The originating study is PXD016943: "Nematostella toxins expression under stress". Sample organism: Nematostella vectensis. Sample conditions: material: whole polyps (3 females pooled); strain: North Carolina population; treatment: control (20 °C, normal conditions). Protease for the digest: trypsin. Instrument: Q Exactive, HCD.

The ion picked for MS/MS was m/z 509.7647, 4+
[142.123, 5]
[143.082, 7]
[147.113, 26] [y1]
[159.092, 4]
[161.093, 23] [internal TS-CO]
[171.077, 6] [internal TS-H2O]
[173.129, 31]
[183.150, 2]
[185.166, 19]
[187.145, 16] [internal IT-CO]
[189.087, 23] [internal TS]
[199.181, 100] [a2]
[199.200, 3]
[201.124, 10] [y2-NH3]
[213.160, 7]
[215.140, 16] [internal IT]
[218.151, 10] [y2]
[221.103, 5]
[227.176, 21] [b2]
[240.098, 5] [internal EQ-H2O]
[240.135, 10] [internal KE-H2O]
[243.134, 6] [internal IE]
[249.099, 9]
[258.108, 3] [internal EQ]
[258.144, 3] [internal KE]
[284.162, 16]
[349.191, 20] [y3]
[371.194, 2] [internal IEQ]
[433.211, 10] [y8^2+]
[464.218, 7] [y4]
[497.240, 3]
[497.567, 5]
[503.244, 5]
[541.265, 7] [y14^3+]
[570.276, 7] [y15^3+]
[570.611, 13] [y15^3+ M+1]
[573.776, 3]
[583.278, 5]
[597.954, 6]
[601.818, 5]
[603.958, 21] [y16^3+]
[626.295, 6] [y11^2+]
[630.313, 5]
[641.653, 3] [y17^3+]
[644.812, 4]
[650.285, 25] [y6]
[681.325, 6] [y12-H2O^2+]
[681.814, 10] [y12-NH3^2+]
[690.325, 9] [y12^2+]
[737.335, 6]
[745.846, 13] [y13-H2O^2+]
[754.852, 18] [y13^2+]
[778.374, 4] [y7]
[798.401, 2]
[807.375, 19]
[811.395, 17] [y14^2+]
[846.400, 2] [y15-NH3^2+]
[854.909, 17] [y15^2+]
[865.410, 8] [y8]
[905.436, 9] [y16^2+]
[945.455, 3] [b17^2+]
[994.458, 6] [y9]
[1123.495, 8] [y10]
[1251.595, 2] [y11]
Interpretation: IITSIEQKEESKGEDMAK, 0.99
PTMs: none | Formula: C85H146N22O33S | Calculated mass: 2035.0143 Da | Precursor error: +7.5 ppm | Bond coverage: 16 of 17 | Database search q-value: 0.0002 | From protein: 14-3-3 domain-containing protein (NEMVEDRAFT_v1g104509, A7S4S2) | Location: 62-79 | Order taken from the database: G13-E14